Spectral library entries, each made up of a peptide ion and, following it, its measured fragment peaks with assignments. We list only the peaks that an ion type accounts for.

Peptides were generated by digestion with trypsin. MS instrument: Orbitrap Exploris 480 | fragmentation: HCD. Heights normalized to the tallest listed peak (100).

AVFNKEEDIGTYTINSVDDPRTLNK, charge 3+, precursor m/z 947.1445
peak_mz 120.081, relInt 15, ion imm. F;
peak_mz 129.103, relInt 21, ion y1-H2O;
peak_mz 136.076, relInt 31, ion imm. Y;
peak_mz 143.118, relInt 16, ion a2;
peak_mz 147.113, relInt 9, ion y1;
peak_mz 171.113, relInt 13, ion b2;
peak_mz 261.155, relInt 8, ion y2;
peak_mz 262.119, relInt 6, ion internal FN;
peak_mz 364.725, relInt 65, ion y6 2+;
peak_mz 422.238, relInt 7, ion y7 2+;
peak_mz 432.218, relInt 7, ion b4;
peak_mz 572.802, relInt 6, ion y10 2+;
peak_mz 593.789, relInt 6, ion b11-H2O 2+;
peak_mz 629.824, relInt 11, ion y11 2+;
peak_mz 686.365, relInt 7, ion y12 2+;
peak_mz 689.359, relInt 7, ion b6;
peak_mz 725.844, relInt 16, ion b13-H2O 2+;
peak_mz 728.443, relInt 100, ion y6;
peak_mz 734.853, relInt 9, ion b13 2+;
peak_mz 736.886, relInt 8, ion y13 2+;
peak_mz 818.413, relInt 11, ion b7;
peak_mz 890.445, relInt 12, ion y23 3+;
peak_mz 890.773, relInt 22, ion y23 3+ isotope;
peak_mz 891.935, relInt 7, ion b16 2+;
peak_mz 897.460, relInt 13, ion y16 2+;
peak_mz 933.430, relInt 15, ion b8;
peak_mz 941.151, relInt 9, ion precursor-H2O 3+;
peak_mz 941.471, relInt 35, ion b17 2+;
peak_mz 953.993, relInt 8, ion y17 2+;
peak_mz 958.500, relInt 20, ion y8;
peak_mz 1046.516, relInt 21, ion b9;
peak_mz 1057.564, relInt 11, ion y9;
peak_mz 1076.035, relInt 8, ion y19 2+;
peak_mz 1140.563, relInt 13, ion y20 2+;
peak_mz 1144.594, relInt 19, ion y10;
peak_mz 1186.576, relInt 10, ion b11-H2O;
peak_mz 1204.596, relInt 18, ion b11;
peak_mz 1241.623, relInt 9, ion y11-NH3;
peak_mz 1258.641, relInt 41, ion y11;
peak_mz 1367.637, relInt 7, ion b12;
peak_mz 1371.707, relInt 9, ion y12;
peak_mz 1450.701, relInt 9, ion b13-H2O
Estimated probability: 99%

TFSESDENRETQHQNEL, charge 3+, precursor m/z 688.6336
peak_mz 101.071, relInt 9, ion imm. Q;
peak_mz 102.055, relInt 9, ion imm. E;
peak_mz 110.071, relInt 12, ion imm. H;
peak_mz 120.081, relInt 18, ion imm. F;
peak_mz 217.080, relInt 3, ion internal SE;
peak_mz 221.129, relInt 100, ion a2;
peak_mz 249.124, relInt 20, ion b2;
peak_mz 336.159, relInt 3, ion b3;
peak_mz 503.249, relInt 3, ion y4;
peak_mz 640.307, relInt 7, ion y5;
peak_mz 699.323, relInt 4, ion y11 2+;
peak_mz 756.847, relInt 3, ion y12 2+;
peak_mz 772.337, relInt 3, ion b13-H2O 2+;
peak_mz 800.353, relInt 14, ion y13 2+;
peak_mz 855.871, relInt 3, ion y14-H2O 2+;
peak_mz 856.367, relInt 3, ion y14-NH3 2+;
peak_mz 864.878, relInt 10, ion y14 2+;
peak_mz 899.390, relInt 9, ion y15-H2O 2+;
peak_mz 899.882, relInt 19, ion y15-NH3 2+;
peak_mz 908.393, relInt 86, ion y15 2+;
peak_mz 981.926, relInt 7, ion y16 2+
Estimated probability: 99%

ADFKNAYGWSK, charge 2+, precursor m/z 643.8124
peak_mz 120.081, relInt 39, ion imm. F;
peak_mz 129.103, relInt 100, ion y1-H2O;
peak_mz 130.087, relInt 9, ion y1-NH3;
peak_mz 136.076, relInt 8, ion imm. Y;
peak_mz 147.113, relInt 18, ion y1;
peak_mz 159.076, relInt 4, ion a2;
peak_mz 159.092, relInt 10, ion imm. W;
peak_mz 187.072, relInt 7, ion b2;
peak_mz 216.135, relInt 7, ion y2-H2O;
peak_mz 234.145, relInt 24, ion y2;
peak_mz 276.171, relInt 14, ion internal FK;
peak_mz 420.224, relInt 5, ion y3;
peak_mz 477.247, relInt 26, ion y4;
peak_mz 542.271, relInt 3, ion y9-NH3 2+;
peak_mz 550.781, relInt 39, ion y9 2+;
peak_mz 559.255, relInt 3, ion b5-NH3;
peak_mz 576.279, relInt 5, ion b5;
peak_mz 608.296, relInt 9, ion y10 2+;
peak_mz 634.807, relInt 6, ion precursor-H2O 2+;
peak_mz 635.299, relInt 10, ion precursor-NH3 2+;
peak_mz 640.309, relInt 15, ion y5;
peak_mz 647.315, relInt 4, ion b6;
peak_mz 711.347, relInt 16, ion y6;
peak_mz 807.383, relInt 3, ion y7-H2O;
peak_mz 808.367, relInt 5, ion y7-NH3;
peak_mz 810.379, relInt 4, ion b7;
peak_mz 825.391, relInt 54, ion y7;
peak_mz 867.400, relInt 6, ion b8;
peak_mz 953.486, relInt 15, ion y8;
peak_mz 1053.474, relInt 4, ion b9;
peak_mz 1100.563, relInt 6, ion y9;
peak_mz 1140.509, relInt 3, ion b10
Estimated probability: 99%

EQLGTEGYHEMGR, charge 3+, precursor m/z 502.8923
peak_mz 102.055, relInt 93, ion a1;
peak_mz 110.072, relInt 55, ion imm. H;
peak_mz 131.082, relInt 13, ion internal GT-CO;
peak_mz 136.076, relInt 37, ion imm. Y;
peak_mz 141.066, relInt 13, ion internal GT-H2O;
peak_mz 159.077, relInt 15, ion internal GT;
peak_mz 175.119, relInt 29, ion y1;
peak_mz 231.097, relInt 14, ion internal TE;
peak_mz 232.141, relInt 11, ion y2;
peak_mz 240.098, relInt 78, ion b2-H2O;
peak_mz 258.109, relInt 32, ion b2;
peak_mz 315.146, relInt 32, ion y5 2+;
peak_mz 353.182, relInt 10, ion b3-H2O;
peak_mz 363.182, relInt 21, ion y3;
peak_mz 425.188, relInt 31, ion y7 2+;
peak_mz 480.704, relInt 28, ion y8-H2O 2+;
peak_mz 489.707, relInt 23, ion y8 2+;
peak_mz 490.210, relInt 23, ion y8 2+ isotope;
peak_mz 492.222, relInt 39, ion y4;
peak_mz 531.724, relInt 9, ion y9-NH3 2+;
peak_mz 559.738, relInt 41, ion y10-H2O 2+;
peak_mz 568.744, relInt 98, ion y10 2+;
peak_mz 569.245, relInt 100, ion y10 2+ isotope;
peak_mz 616.278, relInt 13, ion y11-H2O 2+;
peak_mz 616.781, relInt 13, ion y11-H2O 2+ isotope;
peak_mz 625.285, relInt 36, ion y11 2+;
peak_mz 625.787, relInt 41, ion y11 2+ isotope;
peak_mz 629.284, relInt 53, ion y5;
peak_mz 792.351, relInt 12, ion y6;
peak_mz 849.367, relInt 42, ion y7;
peak_mz 978.408, relInt 16, ion y8
Estimated probability: 99%

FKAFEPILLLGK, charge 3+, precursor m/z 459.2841
peak_mz 102.055, relInt 24, ion imm. E;
peak_mz 120.081, relInt 89, ion imm. F;
peak_mz 129.102, relInt 62, ion y1-H2O;
peak_mz 130.086, relInt 7, ion y1-NH3;
peak_mz 147.113, relInt 21, ion y1;
peak_mz 183.149, relInt 22, ion internal PI-CO;
peak_mz 186.124, relInt 9, ion y2-H2O;
peak_mz 191.119, relInt 8, ion internal AF-CO;
peak_mz 199.181, relInt 27, ion internal IL-CO;
peak_mz 204.135, relInt 64, ion y2;
peak_mz 211.144, relInt 11, ion internal PI;
peak_mz 219.112, relInt 10, ion internal AF;
peak_mz 227.103, relInt 10, ion internal EP;
peak_mz 227.176, relInt 26, ion internal IL;
peak_mz 312.162, relInt 12, ion b5 2+;
peak_mz 317.219, relInt 60, ion y3;
peak_mz 324.229, relInt 8, ion internal PIL;
peak_mz 340.263, relInt 7, ion internal ILL;
peak_mz 347.205, relInt 8, ion b3;
peak_mz 348.156, relInt 6, ion internal AFE;
peak_mz 360.690, relInt 54, ion b6 2+;
peak_mz 377.265, relInt 26, ion y7 2+;
peak_mz 430.303, relInt 44, ion y4;
peak_mz 437.312, relInt 6, ion internal PILL;
peak_mz 476.251, relInt 9, ion internal KAFE;
peak_mz 494.276, relInt 10, ion b4;
peak_mz 543.388, relInt 100, ion y5;
peak_mz 623.319, relInt 39, ion b5;
peak_mz 656.474, relInt 20, ion y6;
peak_mz 720.373, relInt 19, ion b6;
peak_mz 753.522, relInt 27, ion y7;
peak_mz 833.457, relInt 22, ion b7
Estimated probability: 99%

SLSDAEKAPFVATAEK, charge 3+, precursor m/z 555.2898
peak_mz 102.055, relInt 15, ion imm. E;
peak_mz 120.081, relInt 16, ion imm. F;
peak_mz 129.103, relInt 43, ion y1-H2O;
peak_mz 147.113, relInt 9, ion y1;
peak_mz 173.129, relInt 100, ion a2;
peak_mz 183.113, relInt 5, ion b2-H2O;
peak_mz 201.124, relInt 39, ion b2;
peak_mz 203.067, relInt 5, ion internal SD;
peak_mz 258.145, relInt 5, ion y2-H2O;
peak_mz 274.103, relInt 6, ion internal SDA;
peak_mz 347.195, relInt 4, ion y3;
peak_mz 403.143, relInt 6, ion internal SDAE;
peak_mz 431.737, relInt 7, ion y8 2+;
peak_mz 448.238, relInt 6, ion y4;
peak_mz 519.278, relInt 13, ion y5;
peak_mz 618.348, relInt 9, ion y6;
peak_mz 631.346, relInt 7, ion y12 2+;
peak_mz 688.859, relInt 7, ion y13 2+;
peak_mz 723.370, relInt 6, ion y14-H2O 2+;
peak_mz 732.374, relInt 56, ion y14 2+;
peak_mz 765.414, relInt 6, ion y7;
peak_mz 802.393, relInt 7, ion b8;
peak_mz 862.469, relInt 30, ion y8;
peak_mz 933.505, relInt 17, ion y9;
peak_mz 1061.602, relInt 6, ion y10
Estimated probability: 99%